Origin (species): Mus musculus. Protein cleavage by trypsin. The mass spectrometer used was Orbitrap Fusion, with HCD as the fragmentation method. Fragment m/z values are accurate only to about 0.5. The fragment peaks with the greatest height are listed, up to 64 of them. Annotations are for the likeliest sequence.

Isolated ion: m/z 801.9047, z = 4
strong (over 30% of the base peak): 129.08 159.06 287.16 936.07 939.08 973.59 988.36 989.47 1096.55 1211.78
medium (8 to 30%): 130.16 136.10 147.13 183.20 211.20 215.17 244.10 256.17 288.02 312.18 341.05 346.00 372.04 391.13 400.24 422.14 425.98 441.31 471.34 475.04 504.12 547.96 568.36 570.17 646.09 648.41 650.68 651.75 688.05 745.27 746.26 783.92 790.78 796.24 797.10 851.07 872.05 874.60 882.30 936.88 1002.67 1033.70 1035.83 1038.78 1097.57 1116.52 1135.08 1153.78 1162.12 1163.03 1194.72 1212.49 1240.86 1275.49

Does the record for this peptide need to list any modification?
No.

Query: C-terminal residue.
Lysine, symbol K.

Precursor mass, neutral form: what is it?
The m/z less the proton mass (1.00728), all multiplied by 4, is 3203.590 Da.

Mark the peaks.
y1+ +K	147.13
y3+ +ML	391.13
y9+	1116.52
y11++ +EE	688.05
y14++ +DEE	874.60
y15++ +E	939.08
y18++ +DVT	1096.55
y19++ +M	1162.12
y20++ +V	1211.78
y21++ +K	1275.49
y24+++ +AAI	936.07
y25+++ +L	973.59
b2+ +TG	159.06
b3+ +Q	287.16
b4+ +L	400.24
b5+ +A	471.34
y1-H2O+	129.08

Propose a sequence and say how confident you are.
TGQLAAIKVMDVTEDEEEEIKQEINMLK (99%)

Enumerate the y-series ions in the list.
y1, y3, y9, y11, y14, y15, y18, y19, y20, y21, y24 and y25.

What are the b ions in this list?
b2, b3, b4 and b5.